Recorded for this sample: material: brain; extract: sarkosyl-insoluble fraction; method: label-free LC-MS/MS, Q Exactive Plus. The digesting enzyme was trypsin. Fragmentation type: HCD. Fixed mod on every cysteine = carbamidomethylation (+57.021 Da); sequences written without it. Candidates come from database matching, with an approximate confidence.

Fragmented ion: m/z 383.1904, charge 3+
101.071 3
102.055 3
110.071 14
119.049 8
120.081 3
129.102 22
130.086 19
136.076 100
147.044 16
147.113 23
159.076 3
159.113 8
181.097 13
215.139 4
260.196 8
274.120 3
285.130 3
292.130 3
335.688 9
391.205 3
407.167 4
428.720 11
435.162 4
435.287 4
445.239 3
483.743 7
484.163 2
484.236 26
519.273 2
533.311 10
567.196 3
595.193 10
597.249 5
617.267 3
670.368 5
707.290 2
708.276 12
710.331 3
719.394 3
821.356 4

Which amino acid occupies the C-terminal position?
Lysine, i.e. K.

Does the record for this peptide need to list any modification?
No reportable modification.

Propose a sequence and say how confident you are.
YQGEHCLLK (prob. 99%)

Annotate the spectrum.
101.07: imm Q, 102.06: imm E, 110.07: imm H, 129.10: y1-H2O, 130.09: y1-NH3, 136.08: imm Y, 147.11: y1, 260.20: y2, 274.12: b2-H2O, 292.13: b2, 335.69: y5++, 391.21: y6-H2O++, 428.72: y7++, 483.74: y8-H2O++, 484.16: internal GEHC, 484.24: y8-NH3++, 533.31: y4, 670.37: y5